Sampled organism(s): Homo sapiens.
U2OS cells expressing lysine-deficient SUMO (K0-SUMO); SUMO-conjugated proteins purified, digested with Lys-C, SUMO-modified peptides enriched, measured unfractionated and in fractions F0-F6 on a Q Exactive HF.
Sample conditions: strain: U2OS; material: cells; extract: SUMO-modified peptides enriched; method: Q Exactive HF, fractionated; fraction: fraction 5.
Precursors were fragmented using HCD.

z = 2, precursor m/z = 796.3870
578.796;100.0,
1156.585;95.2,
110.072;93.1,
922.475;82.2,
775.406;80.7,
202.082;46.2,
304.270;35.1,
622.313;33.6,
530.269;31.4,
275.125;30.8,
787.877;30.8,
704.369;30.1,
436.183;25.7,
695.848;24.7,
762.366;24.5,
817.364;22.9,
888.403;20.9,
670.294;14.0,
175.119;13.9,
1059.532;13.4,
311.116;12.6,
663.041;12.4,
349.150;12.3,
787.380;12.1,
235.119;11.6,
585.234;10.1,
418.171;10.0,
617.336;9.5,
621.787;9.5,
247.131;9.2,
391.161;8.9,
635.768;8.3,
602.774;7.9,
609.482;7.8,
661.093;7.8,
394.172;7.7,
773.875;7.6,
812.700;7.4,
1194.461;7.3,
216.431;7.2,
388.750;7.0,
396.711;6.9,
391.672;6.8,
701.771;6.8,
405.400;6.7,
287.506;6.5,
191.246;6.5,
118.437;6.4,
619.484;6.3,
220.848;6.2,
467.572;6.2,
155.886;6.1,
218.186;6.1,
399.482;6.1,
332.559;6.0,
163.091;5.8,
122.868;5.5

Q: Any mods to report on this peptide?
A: No modification to report.

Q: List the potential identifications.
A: SNFSPHFASSNQLR - very strong

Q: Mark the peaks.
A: 110.072 (H immonium); 175.119 (y1+); 202.082 (b2+); 235.119 (PH internal); 349.150 (b3+); 418.171 (b4-H2O+); 436.183 (b4+); 530.269 (y9++); 578.796 (y10++); 617.336 (y5+); 622.313 (y11++); 670.294 (b6+); 695.848 (y12++); 704.369 (y6+); 775.406 (y7+); 787.380 (precursor-H2O++); 787.877 (precursor-NH3++); 817.364 (b7+); 888.403 (b8+); 922.475 (y8+); 1059.532 (y9+); 1156.585 (y10+)